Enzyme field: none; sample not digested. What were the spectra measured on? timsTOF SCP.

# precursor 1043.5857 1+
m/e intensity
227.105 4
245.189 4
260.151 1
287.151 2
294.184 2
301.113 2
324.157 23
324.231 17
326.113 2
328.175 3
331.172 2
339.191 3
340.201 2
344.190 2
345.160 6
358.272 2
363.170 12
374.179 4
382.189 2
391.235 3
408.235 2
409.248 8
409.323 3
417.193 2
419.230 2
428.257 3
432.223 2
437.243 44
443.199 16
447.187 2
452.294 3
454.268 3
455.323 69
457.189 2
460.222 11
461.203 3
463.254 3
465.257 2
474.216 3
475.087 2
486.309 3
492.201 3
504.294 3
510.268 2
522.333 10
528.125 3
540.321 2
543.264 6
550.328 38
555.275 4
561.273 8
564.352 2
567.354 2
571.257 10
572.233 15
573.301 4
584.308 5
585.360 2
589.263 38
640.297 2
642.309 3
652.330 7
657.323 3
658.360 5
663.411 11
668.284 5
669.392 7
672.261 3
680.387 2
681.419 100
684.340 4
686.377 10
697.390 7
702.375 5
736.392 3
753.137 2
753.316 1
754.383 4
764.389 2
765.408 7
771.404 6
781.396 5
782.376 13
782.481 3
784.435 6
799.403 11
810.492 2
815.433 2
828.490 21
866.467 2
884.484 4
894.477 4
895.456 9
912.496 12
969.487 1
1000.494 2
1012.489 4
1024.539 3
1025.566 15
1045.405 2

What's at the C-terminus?
L/I (leucine or isoleucine).

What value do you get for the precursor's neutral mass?
1042.578 Da; that is (m/z − 1.00728) times 1.

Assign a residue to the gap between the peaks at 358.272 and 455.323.
The difference is 97.051, which corresponds to proline (P), residue mass 97.053.

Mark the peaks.
227.105 is PE internal, 245.189 is y_2, 324.157 is PEP internal, 324.231 is PLI internal, 358.272 is y_3, 363.170 is b_3, 374.179 is FPE internal, 432.223 is a_4, 437.243 is PEPL internal, 443.199 is b_4-NH3, 455.323 is y_4, 460.222 is b_4, 461.203 is SFPE internal, 550.328 is PEPLI internal, 561.273 is a_5, 571.257 is b_5-H2O, 572.233 is b_5-NH3, 589.263 is b_5, 663.411 is y_6-H2O, 681.419 is y_6, 771.404 is a_7, 781.396 is b_7-H2O, 782.376 is b_7-NH3, 799.403 is b_7, 810.492 is y_7-H2O, 828.490 is y_7, 884.484 is a_8, 894.477 is b_8-H2O, 895.456 is b_8-NH3, 912.496 is b_8, 1025.566 is prec-H2O

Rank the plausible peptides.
{"QSFPEPLII": 0.99}

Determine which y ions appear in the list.
y2, y3, y4, y6 and y7.

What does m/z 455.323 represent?
m/z 455.323 is identified as y_4, representing the last 4 residues (PLII), charge 1+.

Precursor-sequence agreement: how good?
By calculation the m/z is 1043.5772, which means an error of +8.2 ppm.